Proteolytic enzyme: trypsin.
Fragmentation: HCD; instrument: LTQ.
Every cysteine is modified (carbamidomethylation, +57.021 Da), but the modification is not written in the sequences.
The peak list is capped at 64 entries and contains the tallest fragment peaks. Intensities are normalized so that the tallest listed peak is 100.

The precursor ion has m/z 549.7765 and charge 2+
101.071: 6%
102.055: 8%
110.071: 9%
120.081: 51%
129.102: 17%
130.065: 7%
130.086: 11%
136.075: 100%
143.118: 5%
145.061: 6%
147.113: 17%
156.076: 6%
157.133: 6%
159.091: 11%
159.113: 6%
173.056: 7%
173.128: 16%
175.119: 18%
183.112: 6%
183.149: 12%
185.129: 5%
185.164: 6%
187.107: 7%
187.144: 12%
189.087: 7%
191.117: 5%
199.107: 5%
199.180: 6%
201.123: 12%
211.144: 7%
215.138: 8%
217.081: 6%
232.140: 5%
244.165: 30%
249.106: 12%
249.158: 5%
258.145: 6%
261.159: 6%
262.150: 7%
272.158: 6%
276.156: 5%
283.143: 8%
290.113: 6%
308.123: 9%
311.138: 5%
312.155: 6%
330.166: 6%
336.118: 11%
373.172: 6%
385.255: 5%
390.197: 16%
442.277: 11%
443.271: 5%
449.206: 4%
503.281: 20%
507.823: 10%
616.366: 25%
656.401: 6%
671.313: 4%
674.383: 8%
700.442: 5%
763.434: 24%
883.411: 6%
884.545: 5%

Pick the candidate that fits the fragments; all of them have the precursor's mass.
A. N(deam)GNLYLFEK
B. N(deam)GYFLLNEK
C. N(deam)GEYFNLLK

B: N(deam)GYFLLNEK. The b and y ions that match come to 3 for A, 8 for B and 3 for C.

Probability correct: 0.98
Annotation:
102.055	immonium E
120.081	immonium F
129.102	y1-H2O
130.086	y1-NH3
136.075	immonium Y
145.061	a2
147.113	y1
173.056	b2
258.145	y2-H2O
261.159	internal-FL
276.156	y2
283.143	internal-YF-CO
308.123	a3
311.138	internal-YF
336.118	b3
373.172	y3-NH3
390.197	y3
503.281	y4
616.366	y5
763.434	y6